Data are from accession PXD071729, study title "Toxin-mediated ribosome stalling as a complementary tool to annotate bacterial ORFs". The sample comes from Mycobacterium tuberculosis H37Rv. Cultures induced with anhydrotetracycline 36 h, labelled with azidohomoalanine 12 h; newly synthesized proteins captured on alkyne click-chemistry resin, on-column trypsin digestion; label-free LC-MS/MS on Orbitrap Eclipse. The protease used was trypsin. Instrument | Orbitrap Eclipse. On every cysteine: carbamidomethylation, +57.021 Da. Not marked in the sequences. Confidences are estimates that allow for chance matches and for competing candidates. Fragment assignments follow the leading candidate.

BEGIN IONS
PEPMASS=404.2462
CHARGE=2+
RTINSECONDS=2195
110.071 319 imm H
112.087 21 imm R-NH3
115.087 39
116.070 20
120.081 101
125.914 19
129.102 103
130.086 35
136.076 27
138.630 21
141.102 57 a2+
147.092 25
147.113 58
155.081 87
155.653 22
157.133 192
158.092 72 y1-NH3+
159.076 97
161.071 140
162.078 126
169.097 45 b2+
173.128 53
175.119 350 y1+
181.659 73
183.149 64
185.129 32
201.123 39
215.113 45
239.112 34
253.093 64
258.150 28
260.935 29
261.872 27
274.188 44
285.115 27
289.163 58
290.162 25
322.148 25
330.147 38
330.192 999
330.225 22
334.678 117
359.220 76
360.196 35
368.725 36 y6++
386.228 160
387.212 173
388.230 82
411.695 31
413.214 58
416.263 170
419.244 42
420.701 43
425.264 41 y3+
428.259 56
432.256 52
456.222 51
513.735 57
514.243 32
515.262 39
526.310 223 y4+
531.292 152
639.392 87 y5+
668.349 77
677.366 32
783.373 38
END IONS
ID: APITLHR
Certainty: 98%
PTMs: none | Theoretical neutral mass: 806.4763 Da | Share of listed intensity explained: 22% | Cleavages seen: 5 of 6 | Source protein: Terminal beta-(1->2)-arabinofuranosyltransferase (aftB, O53582) | Protein positions: 580-586 | Taxon: Mycobacterium tuberculosis | Precursor neutral mass: 806.478 Da
Further peaks fit a co-eluting peptide: ALDAGDHDGALR (3+), giving b2+ 185.129 | y4+ 416.263 | y5+ 531.292 | y6+ 668.349 | y7+ 783.373